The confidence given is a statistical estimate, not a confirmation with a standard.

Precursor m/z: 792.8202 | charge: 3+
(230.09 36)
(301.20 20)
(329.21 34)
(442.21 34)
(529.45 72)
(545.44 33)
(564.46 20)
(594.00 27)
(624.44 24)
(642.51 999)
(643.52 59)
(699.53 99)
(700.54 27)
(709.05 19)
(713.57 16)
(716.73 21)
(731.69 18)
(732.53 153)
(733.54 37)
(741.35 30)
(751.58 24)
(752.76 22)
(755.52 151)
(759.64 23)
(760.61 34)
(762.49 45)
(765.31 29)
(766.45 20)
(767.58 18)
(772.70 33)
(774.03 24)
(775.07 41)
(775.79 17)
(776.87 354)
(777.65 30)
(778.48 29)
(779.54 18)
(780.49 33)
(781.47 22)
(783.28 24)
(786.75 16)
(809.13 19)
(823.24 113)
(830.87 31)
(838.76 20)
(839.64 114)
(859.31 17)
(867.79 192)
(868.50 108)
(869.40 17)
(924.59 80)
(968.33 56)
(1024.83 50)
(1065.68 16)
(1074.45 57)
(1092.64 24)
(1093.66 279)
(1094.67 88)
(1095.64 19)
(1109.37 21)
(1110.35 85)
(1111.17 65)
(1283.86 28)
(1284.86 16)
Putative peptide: (+229.16)-VLSLGPAPEPPK(+229.16)PATSK(+229.16) [0.99]
Mods: a TMT 6/10/11-plex tag on the N-terminus, a TMT 6/10/11-plex tag on K12 and a TMT 6/10/11-plex tag on K17 | Molecular formula: C101[13C]12H189N22[15N]3O29 | Share of listed intensity explained: 61% | Cleavages seen: 11 of 16 | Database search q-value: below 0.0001 | Species: Homo sapiens | Residues whose order the peaks leave open: P6-A7, P8-E9, P13-A14, T15-K17
Peak assignments: y3 (564.46), y5 (732.53), y6++ (545.44), y7++ (594.00), y8 (1283.86), y10++ (755.52), y13++ (868.50), y14++ (924.59), y15++ (968.33), y16++ (1024.83), b1 (329.21), b3 (529.45), b5 (699.53), b9 (1093.66), b12++ (823.24), b4-H2O (624.44), b4 or y8++ (642.51), y12++ or a7 (839.64), b5 13C (700.54), y5 13C (733.54), b9 13C (1094.67), y8 13C (1284.86)

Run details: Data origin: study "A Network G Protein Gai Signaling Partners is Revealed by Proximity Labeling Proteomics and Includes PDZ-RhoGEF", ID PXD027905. The sample analysed here came from Homo sapiens. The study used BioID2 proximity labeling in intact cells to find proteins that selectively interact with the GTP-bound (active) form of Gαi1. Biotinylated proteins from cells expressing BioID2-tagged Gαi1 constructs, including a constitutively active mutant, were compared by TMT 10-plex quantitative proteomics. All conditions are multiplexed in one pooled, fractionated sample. The digestion used trypsin. Measured on Orbitrap Fusion (CID). Fragments were measured at unit resolution, so match them within 0.5 m/z.